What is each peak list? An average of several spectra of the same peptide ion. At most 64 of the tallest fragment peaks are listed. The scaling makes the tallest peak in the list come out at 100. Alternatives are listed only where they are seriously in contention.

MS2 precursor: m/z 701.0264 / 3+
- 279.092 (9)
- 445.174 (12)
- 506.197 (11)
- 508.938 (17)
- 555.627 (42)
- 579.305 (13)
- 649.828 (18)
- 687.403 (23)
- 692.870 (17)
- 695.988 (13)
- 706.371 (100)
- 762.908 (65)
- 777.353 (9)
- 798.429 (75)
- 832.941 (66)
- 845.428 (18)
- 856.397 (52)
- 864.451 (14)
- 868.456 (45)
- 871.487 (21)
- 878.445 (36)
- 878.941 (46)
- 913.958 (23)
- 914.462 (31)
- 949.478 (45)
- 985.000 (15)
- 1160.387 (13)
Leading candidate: LLHLAWHPSENLIAC[+57.0215]AAAN
Confidence: 99%
Mods: carbamidomethylation on C15 | Monoisotopic mass: 2100.0575 Da | Bond coverage: 10 of 18
Marked peaks:
| m/z | ion |
|---|---|
| 506.197 | y5 |
| 649.828 | b11 2+ |
| 706.371 | b12 2+ |
| 762.908 | b13 2+ |
| 777.353 | y14 2+ |
| 798.429 | b14 2+ |
| 871.487 | b7 |
| 878.445 | b15 2+ |
| 878.941 | b15 2+ M+1 |
| 913.958 | b16 2+ |
| 914.462 | b16 2+ M+1 |
| 949.478 | b17 2+ |
| 985.000 | b18 2+ |

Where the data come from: The sample comes from Zea mays. How were the ions fragmented? By CID.